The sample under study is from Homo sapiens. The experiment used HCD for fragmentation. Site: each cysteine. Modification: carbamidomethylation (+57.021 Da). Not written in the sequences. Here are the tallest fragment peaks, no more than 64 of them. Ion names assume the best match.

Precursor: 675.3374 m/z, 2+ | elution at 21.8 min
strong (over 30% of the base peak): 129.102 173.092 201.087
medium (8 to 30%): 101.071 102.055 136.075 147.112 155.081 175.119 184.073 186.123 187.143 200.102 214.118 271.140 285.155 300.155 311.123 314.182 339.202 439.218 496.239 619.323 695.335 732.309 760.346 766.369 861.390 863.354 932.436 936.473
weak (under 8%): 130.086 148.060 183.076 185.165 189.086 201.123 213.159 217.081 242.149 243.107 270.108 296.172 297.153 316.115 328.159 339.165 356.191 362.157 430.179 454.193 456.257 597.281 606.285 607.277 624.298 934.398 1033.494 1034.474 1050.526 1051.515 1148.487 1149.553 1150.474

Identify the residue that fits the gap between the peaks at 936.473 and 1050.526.
Taking the difference yields 114.053, in agreement with asparagine (N), residue mass 114.043.

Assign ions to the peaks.
148.060: y1 +E, 311.123: y2 +Y, 439.218: y3 +K, 496.239: y4 +G, 624.298: y5 +Q, 695.335: y6 +A, 766.369: y7 +A, 936.473: y9 +GL, 1050.526: y10 +N, 201.087: b2 +AE, 300.155: b3 +V, 606.285: y5-H2O, 607.277: y5-NH3, 339.165: y6-H2O^2+, 1033.494: y10-NH3, 183.076: b2-H2O, 454.193: b5-NH3, 173.092: a2, 186.123: internal GK, 200.102: internal AQ, 214.118: internal VN, 242.149: internal GLA, 271.140: internal VNG, 285.155: internal NGL, 314.182: internal QGK, 328.159: internal AAQG, 356.191: internal NGLA, 101.071: imm. Q, 102.055: imm. E, 136.075: imm. Y

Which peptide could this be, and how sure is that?
  AEVNGLAAQGKYE - 0.99